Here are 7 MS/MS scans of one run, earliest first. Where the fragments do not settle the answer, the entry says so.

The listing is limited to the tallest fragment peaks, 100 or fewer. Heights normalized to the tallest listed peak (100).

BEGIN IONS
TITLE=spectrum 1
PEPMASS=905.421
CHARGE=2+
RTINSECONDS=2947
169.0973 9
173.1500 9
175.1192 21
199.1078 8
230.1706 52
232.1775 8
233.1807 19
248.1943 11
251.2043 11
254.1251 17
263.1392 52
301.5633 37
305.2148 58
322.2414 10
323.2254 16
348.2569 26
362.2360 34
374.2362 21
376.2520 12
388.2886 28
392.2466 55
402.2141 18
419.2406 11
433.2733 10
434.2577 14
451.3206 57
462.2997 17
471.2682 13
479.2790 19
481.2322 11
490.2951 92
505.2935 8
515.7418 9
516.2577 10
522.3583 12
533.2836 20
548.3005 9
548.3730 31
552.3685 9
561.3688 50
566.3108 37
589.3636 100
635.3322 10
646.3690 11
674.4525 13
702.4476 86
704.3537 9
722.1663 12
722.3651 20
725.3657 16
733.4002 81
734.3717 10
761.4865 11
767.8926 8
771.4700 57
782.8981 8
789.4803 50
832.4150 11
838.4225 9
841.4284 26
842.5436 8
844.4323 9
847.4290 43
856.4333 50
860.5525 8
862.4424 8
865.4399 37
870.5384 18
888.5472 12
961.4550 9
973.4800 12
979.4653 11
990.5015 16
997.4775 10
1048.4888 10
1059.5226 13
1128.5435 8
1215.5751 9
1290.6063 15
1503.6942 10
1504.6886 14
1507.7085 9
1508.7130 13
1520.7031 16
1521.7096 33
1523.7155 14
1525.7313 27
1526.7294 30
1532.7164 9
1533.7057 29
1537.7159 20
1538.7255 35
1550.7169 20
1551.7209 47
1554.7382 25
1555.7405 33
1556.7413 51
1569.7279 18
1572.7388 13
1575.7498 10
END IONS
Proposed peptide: (tmtpro)-SSSSS(ph)QESLNRPF 85%; else (tmtpro)-SSSS(ph)SQESLNRPF 10%
Modifications: a TMTpro tag on the N-terminus and phosphorylation on S5; Theoretical neutral mass: 1808.8267 Da; Bond coverage: 10 of 12; Peptide ends: one end was not made by the enzyme
Fragment ions under the best match: 263.1392: y2; 305.2148: whole tag; 392.2466: b1; 402.2141: y3-17; 419.2406: y3; 471.2682: internal SLNR; 479.2790: b2; 516.2577: y4-17; 533.2836: y4; 548.3005: b3-18; 566.3108: b3; 635.3322: b4-18; 646.3690: y5; 722.3651: b5-98; 725.3657: b11-98^2+; 733.4002: y6; 844.4323: y7-18; 856.4333: precursor-98^2+; 862.4424: y7; 973.4800: y8-17; 979.4653: b7-98; 990.5015: y8; 1059.5226: y9-98

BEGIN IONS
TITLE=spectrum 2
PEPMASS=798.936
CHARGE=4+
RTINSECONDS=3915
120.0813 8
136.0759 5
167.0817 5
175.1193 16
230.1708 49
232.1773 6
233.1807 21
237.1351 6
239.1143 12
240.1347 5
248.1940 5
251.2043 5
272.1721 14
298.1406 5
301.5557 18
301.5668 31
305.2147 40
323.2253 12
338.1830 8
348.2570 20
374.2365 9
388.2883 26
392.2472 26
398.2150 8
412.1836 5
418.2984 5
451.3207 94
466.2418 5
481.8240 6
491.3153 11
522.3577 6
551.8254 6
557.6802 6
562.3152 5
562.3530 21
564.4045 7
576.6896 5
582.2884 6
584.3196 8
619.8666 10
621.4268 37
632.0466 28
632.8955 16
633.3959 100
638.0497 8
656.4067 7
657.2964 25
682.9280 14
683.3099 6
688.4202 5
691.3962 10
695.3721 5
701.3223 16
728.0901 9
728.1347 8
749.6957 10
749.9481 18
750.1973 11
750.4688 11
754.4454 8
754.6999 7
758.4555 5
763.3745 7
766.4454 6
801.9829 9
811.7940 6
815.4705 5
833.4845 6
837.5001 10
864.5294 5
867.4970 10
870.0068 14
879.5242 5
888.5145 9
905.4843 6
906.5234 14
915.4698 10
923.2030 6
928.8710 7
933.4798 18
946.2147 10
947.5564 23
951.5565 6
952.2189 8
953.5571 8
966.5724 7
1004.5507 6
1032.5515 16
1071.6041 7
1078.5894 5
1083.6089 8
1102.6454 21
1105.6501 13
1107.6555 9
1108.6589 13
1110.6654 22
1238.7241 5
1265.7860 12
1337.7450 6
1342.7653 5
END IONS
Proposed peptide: (tmtpro)-SVAEK(tmtpro)N(deam)K(tmtpro)GPS(ph)PVS(ph)SEGIK(tmtpro) as its M+1 isotope 90%
Modifications: a TMTpro tag on the N-terminus, a TMTpro tag on K5, deamidation on N6, a TMTpro tag on K7, phosphorylation on S10, phosphorylation on S13 and a TMTpro tag on K18; Theoretical neutral mass: 3190.7034 Da; Bond coverage: 12 of 17
Fragment ions: 305.2147: whole tag; 392.2472: b1; 451.3207: y1; 491.3153: b2; 551.8254: y8-98^2+; 557.6802: b7^3+; 562.3530: b3; 564.4045: y2; 576.6896: b8^3+; 619.8666: b6^2+; 621.4268: y3; 691.3962: b4; 750.4688: y4; 837.5001: y5; 864.5294: b8^2+; 906.5234: y6-98; 1102.6454: y8-98; 1238.7241: b6

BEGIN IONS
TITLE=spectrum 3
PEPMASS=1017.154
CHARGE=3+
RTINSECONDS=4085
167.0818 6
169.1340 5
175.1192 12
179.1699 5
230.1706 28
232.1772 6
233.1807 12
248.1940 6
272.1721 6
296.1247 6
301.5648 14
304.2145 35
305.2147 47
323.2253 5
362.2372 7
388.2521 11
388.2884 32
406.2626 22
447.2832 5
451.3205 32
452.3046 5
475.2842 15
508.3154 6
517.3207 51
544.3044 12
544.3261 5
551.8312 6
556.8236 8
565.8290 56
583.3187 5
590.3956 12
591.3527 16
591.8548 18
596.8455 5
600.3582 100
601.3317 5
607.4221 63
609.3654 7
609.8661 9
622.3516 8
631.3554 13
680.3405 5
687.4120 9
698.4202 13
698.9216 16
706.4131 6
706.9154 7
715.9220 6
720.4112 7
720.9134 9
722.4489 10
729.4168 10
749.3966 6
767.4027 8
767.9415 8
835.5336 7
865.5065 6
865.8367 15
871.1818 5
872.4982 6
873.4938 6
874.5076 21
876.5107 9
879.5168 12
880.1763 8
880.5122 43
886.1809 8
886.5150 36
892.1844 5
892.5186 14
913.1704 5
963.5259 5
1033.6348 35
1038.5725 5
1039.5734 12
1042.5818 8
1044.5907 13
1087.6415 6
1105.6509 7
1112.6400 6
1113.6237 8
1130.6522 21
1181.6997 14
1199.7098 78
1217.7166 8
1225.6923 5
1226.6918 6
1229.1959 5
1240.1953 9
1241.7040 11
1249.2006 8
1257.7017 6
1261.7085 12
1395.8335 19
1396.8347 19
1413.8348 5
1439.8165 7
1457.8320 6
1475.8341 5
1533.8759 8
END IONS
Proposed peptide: none found

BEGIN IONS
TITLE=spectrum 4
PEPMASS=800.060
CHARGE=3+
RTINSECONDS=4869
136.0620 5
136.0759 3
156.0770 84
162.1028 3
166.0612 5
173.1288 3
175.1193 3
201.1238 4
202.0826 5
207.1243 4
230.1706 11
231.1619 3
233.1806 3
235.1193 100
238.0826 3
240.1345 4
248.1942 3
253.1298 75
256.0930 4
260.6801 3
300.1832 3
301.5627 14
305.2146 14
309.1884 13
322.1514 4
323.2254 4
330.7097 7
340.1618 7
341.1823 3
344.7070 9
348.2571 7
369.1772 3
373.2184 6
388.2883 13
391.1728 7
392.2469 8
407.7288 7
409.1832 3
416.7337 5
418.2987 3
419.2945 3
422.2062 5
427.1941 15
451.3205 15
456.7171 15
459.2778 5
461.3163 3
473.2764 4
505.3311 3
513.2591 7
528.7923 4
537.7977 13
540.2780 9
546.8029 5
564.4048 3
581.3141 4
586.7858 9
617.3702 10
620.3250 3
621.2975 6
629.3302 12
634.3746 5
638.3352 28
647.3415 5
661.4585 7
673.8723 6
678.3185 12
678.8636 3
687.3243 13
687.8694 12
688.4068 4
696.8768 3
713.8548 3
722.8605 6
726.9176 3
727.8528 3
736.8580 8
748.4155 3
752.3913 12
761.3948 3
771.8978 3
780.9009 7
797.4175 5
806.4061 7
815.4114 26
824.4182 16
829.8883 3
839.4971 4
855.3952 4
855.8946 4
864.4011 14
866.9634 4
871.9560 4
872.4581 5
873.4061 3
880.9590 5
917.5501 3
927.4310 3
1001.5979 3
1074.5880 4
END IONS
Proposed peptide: (tmtpro)-RSS(ph)AGSLESNVEGSIISSPH 65%; else (tmtpro)-RS(ph)SAGSLESNVEGSIISSPH 35%
Fragment ions under the best match: 156.0770: y1; 173.1288: internal SL-28; 201.1238: internal SL; 202.0826: internal SN; 231.1619: b1^2+; 235.1193: y2-18; 253.1298: y2; 305.2146: whole tag; 309.1884: b3-98^2+; 322.1514: y3-18; 340.1618: y3; 344.7070: b4-98^2+; 373.2184: b5-98^2+; 409.1832: y4-18; 416.7337: b6-98^2+; 422.2062: b5^2+; 427.1941: y4; 456.7171: b6-18^2+; 461.3163: b1; 473.2764: b7-98^2+; 537.7977: b8-98^2+; 540.2780: y5; 581.3141: b9-98^2+; 586.7858: b8^2+; 617.3702: b3-98; 621.2975: b9-18^2+; 638.3352: b10-98^2+; 687.3243: b10^2+; 687.8694: b11-98^2+; 688.4068: b4-98; 727.8528: b11-18^2+; 736.8580: b11^2+; 752.3913: b12-98^2+; 780.9009: b13-98^2+; 797.4175: y8; 824.4182: b14-98^2+; 829.8883: b13^2+; 864.4011: b14-18^2+; 873.4061: b14^2+; 880.9590: b15-98^2+; 1074.5880: b8-98

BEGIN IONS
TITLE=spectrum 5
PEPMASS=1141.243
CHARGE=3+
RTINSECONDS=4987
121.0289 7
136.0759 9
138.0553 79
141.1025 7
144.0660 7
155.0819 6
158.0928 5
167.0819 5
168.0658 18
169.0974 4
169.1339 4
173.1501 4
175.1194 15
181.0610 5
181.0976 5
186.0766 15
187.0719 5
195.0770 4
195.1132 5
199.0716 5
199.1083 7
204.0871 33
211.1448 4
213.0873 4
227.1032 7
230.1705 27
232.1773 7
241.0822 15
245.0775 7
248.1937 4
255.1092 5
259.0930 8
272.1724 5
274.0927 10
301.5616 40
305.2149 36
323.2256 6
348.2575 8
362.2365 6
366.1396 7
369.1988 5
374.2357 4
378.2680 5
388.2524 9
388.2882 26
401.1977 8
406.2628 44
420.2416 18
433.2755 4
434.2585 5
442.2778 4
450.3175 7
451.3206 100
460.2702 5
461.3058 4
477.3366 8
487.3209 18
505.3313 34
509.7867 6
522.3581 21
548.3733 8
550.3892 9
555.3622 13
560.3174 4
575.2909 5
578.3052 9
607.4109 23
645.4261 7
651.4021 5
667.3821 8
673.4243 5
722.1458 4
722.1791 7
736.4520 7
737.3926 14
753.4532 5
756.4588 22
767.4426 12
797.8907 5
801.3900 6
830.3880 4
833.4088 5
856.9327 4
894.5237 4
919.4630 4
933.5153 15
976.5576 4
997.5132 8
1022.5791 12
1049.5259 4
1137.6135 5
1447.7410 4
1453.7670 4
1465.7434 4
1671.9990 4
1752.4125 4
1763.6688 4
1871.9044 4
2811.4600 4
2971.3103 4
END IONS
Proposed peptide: (tmtpro)-TVPAT(ph)PPRTGS(ph)PLTVATGNDQAATEAK(tmtpro) as its M+2 isotope 50%; else (tmtpro)-TVPAT(ph)PPRTGSPLT(ph)VATGNDQAATEAK(tmtpro) as its M+2 isotope 10%; else (tmtpro)-TVPAT(ph)PPRTGSPLTVAT(ph)GNDQAATEAK(tmtpro) as its M+2 isotope 10%; else (tmtpro)-TVPAT(ph)PPRT(ph)GSPLTVATGNDQAATEAK(tmtpro) as its M+2 isotope 5%
Fragment ions under the best match: 305.2149: whole tag; 378.2680: a1; 406.2628: b1; 451.3206: y1; 477.3366: a2; 487.3209: b2-18; 505.3313: b2; 522.3581: y2; 645.4261: a4; 651.4021: y3; 673.4243: b4; 756.4588: b5-98; 894.5237: y6; 1022.5791: y7; 1137.6135: y8

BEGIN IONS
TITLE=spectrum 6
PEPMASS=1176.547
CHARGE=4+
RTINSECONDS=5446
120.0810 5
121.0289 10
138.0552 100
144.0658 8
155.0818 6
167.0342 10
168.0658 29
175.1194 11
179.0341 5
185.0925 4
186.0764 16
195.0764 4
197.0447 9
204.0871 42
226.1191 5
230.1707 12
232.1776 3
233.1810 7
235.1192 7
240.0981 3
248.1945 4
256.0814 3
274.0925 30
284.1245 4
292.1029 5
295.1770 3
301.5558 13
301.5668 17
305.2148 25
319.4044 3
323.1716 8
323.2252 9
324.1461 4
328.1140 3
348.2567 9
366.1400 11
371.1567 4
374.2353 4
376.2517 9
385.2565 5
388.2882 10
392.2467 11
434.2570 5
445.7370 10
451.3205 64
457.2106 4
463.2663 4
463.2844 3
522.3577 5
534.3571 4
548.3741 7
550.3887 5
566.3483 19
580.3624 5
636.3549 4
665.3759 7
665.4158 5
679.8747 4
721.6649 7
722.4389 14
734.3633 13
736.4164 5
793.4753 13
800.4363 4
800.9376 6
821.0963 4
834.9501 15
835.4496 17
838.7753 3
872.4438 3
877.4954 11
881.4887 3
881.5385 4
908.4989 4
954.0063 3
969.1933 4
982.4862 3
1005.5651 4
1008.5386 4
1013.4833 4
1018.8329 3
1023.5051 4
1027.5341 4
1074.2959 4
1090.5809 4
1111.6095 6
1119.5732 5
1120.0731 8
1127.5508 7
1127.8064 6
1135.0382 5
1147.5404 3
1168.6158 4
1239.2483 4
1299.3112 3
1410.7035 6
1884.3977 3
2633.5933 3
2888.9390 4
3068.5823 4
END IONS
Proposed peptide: (tmtpro)-SAS(ph)SDRIPSGILES(ph)PASEANPEGHNHWASSEQDAGVDK(tmtpro) as its M+2 isotope 40%; else (tmtpro)-SASS(ph)DRIPSGILES(ph)PASEANPEGHNHWASSEQDAGVDK(tmtpro) as its M+2 isotope 20%; else (tmtpro)-SAS(ph)SDRIPSGILESPAS(ph)EANPEGHNHWASSEQDAGVDK(tmtpro) as its M+2 isotope 15%; else (tmtpro)-SASS(ph)DRIPSGILESPAS(ph)EANPEGHNHWASSEQDAGVDK(tmtpro) as its M+2 isotope 5%
Fragment ions under the best match: 305.2148: whole tag; 392.2467: b1; 445.7370: b6-98^2+; 451.3205: y1; 463.2844: b2; 566.3483: y2; 665.4158: y3; 722.4389: y4; 734.3633: b5-98; 793.4753: y5; 800.4363: b13-98^2+; 800.9376: b13-98^2+ isotope; 908.4989: y6; 1410.7035: y11

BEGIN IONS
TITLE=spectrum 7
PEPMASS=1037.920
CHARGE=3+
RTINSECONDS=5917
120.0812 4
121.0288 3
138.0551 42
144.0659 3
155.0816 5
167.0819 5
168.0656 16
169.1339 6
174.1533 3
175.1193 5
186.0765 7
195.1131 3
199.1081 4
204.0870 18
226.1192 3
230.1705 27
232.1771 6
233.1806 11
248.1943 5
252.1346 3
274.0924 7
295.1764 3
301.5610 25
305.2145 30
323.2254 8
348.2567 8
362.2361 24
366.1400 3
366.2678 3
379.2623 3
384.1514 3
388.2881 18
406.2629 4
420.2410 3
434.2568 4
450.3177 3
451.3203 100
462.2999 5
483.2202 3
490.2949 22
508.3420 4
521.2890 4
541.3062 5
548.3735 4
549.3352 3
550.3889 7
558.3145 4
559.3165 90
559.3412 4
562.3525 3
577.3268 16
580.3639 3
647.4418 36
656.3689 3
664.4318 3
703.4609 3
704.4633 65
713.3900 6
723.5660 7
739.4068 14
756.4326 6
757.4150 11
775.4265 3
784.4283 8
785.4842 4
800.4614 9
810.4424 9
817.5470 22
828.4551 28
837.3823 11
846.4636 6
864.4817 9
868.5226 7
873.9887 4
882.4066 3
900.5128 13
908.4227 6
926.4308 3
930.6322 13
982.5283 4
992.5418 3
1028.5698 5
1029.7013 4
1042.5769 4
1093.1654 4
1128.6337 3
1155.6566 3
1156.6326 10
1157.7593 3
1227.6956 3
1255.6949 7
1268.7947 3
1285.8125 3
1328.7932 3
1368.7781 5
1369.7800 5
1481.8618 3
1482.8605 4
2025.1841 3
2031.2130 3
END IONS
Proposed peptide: (tmtpro)-GQS(ph)PTAPGPTK(tmtpro)DQGAVLLGPVK(tmtpro) as its M+1 isotope 85%; else (tmtpro)-GQSPT(ph)APGPTK(tmtpro)DQGAVLLGPVK(tmtpro) as its M+1 isotope 10%
Modifications: a TMTpro tag on the N-terminus, phosphorylation on S3, a TMTpro tag on K11 and a TMTpro tag on K22; Theoretical neutral mass: 3109.7358 Da; Bond coverage: 12 of 21
Fragment ions under the best match: 155.0816: internal PG; 199.1081: internal PT; 226.1192: internal APG; 252.1346: internal PGP; 305.2145: whole tag; 362.2361: b1; 451.3203: y1; 462.2999: a2; 490.2949: b2; 550.3889: y2; 559.3165: b3-98; 647.4418: y3; 656.3689: b4-98; 704.4633: y4; 757.4150: b5-98; 785.4842: internal PGPTK(tmtpro); 817.5470: y5; 828.4551: b6-98; 837.3823: b5-18; 864.4817: b12-98^2+; 900.5128: internal PGPTK(tmtpro)D; 908.4227: b6-18; 926.4308: b6; 930.6322: y6; 982.5283: b8-98; 992.5418: b15-98^2+; 1029.7013: y7; 1093.1654: y16^2+; 1157.7593: y9; 1268.7947: y10-17; 1285.8125: y10

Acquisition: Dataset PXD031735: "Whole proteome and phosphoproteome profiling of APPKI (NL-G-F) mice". The sample was sourced from Mus musculus. The sample: material: brain. Protein digestion was performed with trypsin. MS instrument: Q Exactive HF | fragmentation: HCD.